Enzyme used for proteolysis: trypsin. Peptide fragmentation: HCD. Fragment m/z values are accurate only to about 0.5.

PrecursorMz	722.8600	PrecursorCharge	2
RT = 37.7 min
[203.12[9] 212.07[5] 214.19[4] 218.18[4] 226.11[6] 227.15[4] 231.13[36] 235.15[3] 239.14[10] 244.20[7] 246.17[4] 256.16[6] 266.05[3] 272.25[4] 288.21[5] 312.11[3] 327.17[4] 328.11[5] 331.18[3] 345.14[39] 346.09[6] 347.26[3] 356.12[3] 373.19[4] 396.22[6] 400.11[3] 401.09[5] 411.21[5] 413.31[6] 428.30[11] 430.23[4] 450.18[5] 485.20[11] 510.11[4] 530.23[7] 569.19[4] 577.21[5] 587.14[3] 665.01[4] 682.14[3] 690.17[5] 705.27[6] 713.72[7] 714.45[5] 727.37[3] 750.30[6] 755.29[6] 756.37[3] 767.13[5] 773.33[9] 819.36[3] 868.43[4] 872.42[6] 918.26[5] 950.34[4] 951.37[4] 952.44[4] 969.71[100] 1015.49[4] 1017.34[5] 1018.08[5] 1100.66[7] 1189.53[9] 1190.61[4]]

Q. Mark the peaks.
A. {"y2 +LR": 288.21, "y4 +EI": 530.23, "y6 +NE": 773.33, "y7 +V": 872.42, "y8 +P": 969.71, "y8^2": 485.20, "y9 +M": 1100.66, "b2 +TE": 231.13, "b3 +N": 345.14, "y6-H2O": 755.29, "b3-H2O": 327.17, "b3-NH3": 328.11, "a2": 203.12}

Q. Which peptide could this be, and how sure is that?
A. TENMPVNEEILR
Assignment confidence: near certain

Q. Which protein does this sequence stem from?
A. Uroporphyrinogen-III C-methyltransferase (nasF, P42437), residues 289 to 300.

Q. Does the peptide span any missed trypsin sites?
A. No.

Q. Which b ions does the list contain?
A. b2 and b3.

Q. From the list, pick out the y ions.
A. y2, y4, y6, y7, y8 and y9.